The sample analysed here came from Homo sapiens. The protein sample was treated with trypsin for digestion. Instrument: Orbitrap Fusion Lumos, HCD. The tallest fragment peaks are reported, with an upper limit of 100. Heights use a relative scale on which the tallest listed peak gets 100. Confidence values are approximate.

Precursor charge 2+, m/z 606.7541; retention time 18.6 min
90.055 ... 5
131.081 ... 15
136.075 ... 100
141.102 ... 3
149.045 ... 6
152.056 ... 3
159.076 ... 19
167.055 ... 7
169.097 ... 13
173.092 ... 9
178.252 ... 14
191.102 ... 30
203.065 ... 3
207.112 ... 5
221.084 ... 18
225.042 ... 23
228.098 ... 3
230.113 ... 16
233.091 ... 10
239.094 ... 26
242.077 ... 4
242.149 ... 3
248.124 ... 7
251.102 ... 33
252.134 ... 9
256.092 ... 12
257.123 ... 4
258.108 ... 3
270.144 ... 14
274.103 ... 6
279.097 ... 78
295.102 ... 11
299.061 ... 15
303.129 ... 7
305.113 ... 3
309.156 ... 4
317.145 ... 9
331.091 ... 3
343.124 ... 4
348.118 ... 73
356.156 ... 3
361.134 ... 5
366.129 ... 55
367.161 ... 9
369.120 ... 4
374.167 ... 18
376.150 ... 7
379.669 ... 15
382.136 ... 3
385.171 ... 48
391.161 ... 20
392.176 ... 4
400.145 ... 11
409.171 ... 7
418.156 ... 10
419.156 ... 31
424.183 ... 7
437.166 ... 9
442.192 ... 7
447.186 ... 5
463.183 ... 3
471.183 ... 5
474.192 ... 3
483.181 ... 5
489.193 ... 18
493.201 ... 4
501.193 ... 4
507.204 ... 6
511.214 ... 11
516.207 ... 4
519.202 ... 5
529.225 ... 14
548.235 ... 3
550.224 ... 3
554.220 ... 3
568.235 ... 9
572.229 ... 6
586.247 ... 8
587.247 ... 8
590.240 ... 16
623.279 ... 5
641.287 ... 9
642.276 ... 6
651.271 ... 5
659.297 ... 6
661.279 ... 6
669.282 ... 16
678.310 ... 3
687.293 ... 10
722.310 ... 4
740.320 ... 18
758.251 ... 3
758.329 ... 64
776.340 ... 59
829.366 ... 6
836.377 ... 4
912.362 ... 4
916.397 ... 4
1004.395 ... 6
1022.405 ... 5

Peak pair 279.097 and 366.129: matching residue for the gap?
The gap amounts to 87.032; the matching residue is serine (S) at residue mass 87.032.

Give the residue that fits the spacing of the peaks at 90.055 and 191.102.
Between the peaks lies a gap of 101.047, matching threonine (T), for which the residue mass is 101.048.

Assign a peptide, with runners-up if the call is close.
YDSAPATDGSGTA, 0.99

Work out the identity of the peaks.
90.055 y_1+
131.081 int. SA-CO
136.075 Imm-Y
141.102 int. AP-CO
159.076 int. SA
169.097 int. AP
173.092 y_2-H2O+
191.102 y_2+
203.065 int. DS
230.113 y_3-H2O+
248.124 y_3+
251.102 a_2+
252.134 int. PAT-H2O
256.092 int. DSA-H2O
270.144 int. PAT
274.103 int. DSA
279.097 b_2+
303.129 int. GSGT
317.145 y_4-H2O+
348.118 b_3-H2O+
361.134 int. TDGS
366.129 b_3+
374.167 y_5-H2O+
385.171 int. PATD
392.176 y_5+
409.171 a_4+
419.156 b_4-H2O+
437.166 b_4+
442.192 int. PATDG
489.193 y_6-H2O+
507.204 y_6+
516.207 b_5-H2O+
529.225 int. PATDGS
587.247 b_6-H2O+
590.240 y_7-H2O+
661.279 y_8-H2O+
758.329 y_9-H2O+
776.340 y_9+
829.366 y_10-H2O+
916.397 y_11-H2O+
1004.395 b_11-H2O+
1022.405 b_11+